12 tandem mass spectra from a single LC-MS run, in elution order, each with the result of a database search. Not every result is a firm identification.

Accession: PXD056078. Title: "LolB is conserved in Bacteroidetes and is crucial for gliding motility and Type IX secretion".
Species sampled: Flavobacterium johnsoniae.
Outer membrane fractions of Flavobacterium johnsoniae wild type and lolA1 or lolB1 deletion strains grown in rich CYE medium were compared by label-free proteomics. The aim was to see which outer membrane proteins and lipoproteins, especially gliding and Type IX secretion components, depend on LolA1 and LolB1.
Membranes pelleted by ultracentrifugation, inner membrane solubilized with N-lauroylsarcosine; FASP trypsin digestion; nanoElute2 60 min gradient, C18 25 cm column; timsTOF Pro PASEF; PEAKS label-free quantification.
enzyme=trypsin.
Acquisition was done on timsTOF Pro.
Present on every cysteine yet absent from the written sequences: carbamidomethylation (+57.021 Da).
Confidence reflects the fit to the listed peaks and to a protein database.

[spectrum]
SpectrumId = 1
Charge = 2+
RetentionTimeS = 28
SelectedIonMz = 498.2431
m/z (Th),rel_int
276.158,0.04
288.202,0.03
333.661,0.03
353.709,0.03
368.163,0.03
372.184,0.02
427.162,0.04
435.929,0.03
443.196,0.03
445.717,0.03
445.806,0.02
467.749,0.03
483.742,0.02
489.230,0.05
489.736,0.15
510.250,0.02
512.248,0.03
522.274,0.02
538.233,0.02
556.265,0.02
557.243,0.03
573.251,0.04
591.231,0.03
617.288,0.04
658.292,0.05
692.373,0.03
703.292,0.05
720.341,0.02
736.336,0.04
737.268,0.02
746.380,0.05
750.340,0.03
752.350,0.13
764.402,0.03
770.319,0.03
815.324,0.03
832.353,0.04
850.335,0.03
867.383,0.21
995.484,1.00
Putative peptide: KDQNSFEK
Confidence: leaning, 70%
Also possible: none in contention
Precursor neutral mass: 994.472 Da
Marked peaks:
ion	m/z
y2	276.158
y6-NH3^2	368.163
b3	372.184
precursor-H2O^2	489.230
precursor-NH3^2	489.736
y4	510.250
b5	573.251
b6-NH3	703.292
b6	720.341
y6	752.350
b7-NH3	832.353
y7	867.383

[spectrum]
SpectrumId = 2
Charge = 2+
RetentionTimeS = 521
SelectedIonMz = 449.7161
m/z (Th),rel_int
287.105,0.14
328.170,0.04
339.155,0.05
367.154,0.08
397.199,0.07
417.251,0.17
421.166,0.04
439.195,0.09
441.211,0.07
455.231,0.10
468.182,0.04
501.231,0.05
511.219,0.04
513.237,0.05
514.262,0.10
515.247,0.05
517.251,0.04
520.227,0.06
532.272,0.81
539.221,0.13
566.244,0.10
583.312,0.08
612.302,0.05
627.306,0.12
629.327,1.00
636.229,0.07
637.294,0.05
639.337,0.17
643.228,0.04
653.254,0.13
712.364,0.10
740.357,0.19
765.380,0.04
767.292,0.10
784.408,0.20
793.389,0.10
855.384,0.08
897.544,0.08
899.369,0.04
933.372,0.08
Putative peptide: none found
Precursor neutral mass: 897.418 Da

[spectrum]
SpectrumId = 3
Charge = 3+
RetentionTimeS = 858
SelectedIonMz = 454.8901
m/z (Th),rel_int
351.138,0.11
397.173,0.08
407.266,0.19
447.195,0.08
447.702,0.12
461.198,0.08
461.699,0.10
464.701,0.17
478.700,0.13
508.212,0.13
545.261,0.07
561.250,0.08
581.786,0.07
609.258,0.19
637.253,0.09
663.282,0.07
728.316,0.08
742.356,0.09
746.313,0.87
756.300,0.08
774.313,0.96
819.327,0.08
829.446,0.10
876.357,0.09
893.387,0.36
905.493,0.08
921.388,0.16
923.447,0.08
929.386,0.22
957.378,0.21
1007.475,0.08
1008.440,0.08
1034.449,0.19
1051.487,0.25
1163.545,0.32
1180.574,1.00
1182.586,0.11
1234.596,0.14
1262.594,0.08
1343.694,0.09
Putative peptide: VYRDFCDFLK
Confidence: doubtful, 30%
Also possible: none in contention
Precursor neutral mass: 1361.648 Da
Marked peaks:
ion	m/z
y3	407.266
b7^2	478.700

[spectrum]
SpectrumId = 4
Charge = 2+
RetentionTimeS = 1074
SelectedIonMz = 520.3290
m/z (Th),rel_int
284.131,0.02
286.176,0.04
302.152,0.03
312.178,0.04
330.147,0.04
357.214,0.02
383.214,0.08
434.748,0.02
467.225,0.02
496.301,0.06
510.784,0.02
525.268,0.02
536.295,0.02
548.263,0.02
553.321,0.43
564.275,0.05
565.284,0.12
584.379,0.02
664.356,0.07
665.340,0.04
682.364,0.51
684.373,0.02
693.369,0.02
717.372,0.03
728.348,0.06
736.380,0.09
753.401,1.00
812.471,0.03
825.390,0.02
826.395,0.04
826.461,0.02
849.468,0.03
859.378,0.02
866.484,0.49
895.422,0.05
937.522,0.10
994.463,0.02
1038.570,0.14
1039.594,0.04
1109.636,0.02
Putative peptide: KVVEPVLQK
Confidence: doubtful, 35%
Also possible: none in contention
Precursor neutral mass: 1038.643 Da
Marked peaks:
ion	m/z
y6^2	357.214
y5	584.379

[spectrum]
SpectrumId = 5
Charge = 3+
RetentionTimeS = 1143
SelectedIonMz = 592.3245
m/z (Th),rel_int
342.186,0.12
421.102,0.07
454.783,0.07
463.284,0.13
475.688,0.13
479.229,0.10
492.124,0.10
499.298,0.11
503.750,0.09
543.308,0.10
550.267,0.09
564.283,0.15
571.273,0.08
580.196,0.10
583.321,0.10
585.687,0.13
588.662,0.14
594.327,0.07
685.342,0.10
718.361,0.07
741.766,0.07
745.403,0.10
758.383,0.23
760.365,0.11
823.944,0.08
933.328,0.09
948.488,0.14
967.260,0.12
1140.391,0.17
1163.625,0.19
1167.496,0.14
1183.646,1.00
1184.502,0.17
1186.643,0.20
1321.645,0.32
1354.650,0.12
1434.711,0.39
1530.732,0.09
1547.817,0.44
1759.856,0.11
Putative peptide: unassigned
Precursor neutral mass: 1773.952 Da

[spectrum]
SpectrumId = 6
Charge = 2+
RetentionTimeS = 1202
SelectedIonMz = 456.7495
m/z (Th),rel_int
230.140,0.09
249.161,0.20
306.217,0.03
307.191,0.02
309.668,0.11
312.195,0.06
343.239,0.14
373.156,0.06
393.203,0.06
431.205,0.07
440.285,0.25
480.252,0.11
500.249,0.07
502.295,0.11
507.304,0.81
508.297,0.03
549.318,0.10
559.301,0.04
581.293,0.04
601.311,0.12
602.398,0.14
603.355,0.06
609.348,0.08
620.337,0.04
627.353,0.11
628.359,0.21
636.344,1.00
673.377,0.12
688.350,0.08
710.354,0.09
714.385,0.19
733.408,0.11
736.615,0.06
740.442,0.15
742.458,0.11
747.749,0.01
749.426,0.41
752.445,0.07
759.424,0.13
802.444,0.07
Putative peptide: YLEFGKR
Confidence: tentative, 40%
Also possible: none in contention
Precursor neutral mass: 911.484 Da
Marked peaks:
ion	m/z
a2	249.161
y5-H2O^2	309.668
y4	507.304
y5	636.344
y6	749.426

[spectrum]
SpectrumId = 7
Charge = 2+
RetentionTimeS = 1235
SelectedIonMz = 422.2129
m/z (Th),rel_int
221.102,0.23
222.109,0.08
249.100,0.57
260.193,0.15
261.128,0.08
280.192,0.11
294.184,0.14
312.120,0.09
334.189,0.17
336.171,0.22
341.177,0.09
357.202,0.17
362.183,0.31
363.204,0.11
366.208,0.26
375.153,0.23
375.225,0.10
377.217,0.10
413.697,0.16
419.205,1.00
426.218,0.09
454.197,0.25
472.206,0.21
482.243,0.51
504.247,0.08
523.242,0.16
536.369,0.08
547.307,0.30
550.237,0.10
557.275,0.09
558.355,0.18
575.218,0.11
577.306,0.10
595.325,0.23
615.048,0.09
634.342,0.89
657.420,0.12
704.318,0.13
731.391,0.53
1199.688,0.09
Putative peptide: unidentified
Precursor neutral mass: 842.411 Da

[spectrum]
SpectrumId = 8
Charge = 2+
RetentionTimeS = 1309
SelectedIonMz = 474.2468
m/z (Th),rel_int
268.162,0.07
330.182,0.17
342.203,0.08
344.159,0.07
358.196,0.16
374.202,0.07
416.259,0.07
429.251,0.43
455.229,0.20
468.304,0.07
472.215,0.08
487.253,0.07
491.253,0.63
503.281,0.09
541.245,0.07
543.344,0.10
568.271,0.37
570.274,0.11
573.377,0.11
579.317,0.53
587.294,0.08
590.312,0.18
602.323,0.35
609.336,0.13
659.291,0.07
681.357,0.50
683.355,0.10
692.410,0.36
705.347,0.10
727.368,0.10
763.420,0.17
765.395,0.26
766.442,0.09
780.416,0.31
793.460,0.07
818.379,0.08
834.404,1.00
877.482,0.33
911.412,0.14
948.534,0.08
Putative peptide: none found
Precursor neutral mass: 946.479 Da

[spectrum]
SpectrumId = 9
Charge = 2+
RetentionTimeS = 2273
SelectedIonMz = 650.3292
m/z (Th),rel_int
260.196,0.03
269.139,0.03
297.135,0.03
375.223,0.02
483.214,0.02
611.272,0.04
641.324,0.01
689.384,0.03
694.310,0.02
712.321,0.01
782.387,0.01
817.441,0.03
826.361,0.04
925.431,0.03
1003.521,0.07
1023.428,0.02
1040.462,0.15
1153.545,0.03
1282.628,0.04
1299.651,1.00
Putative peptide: unassigned
Precursor neutral mass: 1298.644 Da

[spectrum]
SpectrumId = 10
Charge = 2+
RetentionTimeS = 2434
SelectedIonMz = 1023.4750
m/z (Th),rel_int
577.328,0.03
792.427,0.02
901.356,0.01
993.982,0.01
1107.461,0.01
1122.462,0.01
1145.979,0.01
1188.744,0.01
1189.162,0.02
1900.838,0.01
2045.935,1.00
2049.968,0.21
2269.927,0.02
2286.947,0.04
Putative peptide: no peptide assigned
Precursor neutral mass: 2044.935 Da

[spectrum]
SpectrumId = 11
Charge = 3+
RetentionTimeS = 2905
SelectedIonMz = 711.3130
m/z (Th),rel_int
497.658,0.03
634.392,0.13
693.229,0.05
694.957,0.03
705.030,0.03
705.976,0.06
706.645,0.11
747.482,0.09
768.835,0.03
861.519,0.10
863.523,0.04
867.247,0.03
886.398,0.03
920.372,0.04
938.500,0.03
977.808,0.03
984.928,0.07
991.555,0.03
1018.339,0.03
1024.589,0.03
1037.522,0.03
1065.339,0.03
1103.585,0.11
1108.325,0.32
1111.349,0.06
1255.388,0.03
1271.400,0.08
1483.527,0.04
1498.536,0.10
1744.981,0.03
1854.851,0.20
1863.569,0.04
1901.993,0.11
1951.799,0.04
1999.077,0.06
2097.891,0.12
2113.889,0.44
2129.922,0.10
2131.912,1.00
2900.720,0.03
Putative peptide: unassigned
Precursor neutral mass: 2130.917 Da

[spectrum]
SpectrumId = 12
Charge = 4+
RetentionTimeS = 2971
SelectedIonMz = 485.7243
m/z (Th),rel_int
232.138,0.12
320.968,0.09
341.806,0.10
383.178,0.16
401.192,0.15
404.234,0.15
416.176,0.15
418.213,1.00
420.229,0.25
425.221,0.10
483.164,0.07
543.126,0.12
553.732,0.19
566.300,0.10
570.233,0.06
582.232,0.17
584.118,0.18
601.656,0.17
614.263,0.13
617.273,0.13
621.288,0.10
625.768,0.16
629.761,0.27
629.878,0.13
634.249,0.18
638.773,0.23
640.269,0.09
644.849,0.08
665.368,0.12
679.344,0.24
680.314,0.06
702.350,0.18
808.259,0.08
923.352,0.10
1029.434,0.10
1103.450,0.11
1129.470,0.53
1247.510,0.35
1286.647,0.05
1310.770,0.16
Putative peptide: no confident match
Precursor neutral mass: 1938.868 Da